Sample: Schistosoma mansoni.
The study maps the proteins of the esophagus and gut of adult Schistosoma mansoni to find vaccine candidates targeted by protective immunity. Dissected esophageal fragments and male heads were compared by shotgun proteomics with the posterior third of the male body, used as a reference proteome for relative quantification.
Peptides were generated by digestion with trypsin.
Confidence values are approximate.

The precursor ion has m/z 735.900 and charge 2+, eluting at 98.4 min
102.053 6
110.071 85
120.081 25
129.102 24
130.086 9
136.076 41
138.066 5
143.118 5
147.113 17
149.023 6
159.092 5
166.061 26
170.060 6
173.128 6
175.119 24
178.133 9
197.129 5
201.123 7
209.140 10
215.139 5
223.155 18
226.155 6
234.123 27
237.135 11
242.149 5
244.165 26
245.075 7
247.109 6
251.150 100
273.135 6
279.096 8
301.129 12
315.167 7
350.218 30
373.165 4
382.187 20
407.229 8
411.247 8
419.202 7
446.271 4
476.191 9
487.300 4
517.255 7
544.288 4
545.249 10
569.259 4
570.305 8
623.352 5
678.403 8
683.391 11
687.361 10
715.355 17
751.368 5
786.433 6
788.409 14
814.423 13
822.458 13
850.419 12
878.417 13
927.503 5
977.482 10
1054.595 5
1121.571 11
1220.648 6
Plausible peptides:
* LHVYGLPFHYPK (confidence 99%)
Molecular formula: C74H103N17O15; Calculated mass: 1469.7820 Da; Explained intensity: 60%; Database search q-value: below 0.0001
Annotation:
147.113	y1
244.165	y2
407.229	y3
544.288	y4
788.409	y6
1121.571	y9
1220.648	y10
251.150	b2
350.218	b3
570.305	b5
683.391	b6
927.503	b8
129.102	y1-18
130.086	y1-17
226.155	y2-18
223.155	a2
209.140	internal-HV-28
237.135	internal-HV
273.135	internal-HY-28
301.129	internal-HY
382.187	internal-PFH
545.249	internal-PFHY
110.071	imm. H
120.081	imm. F
136.076	imm. Y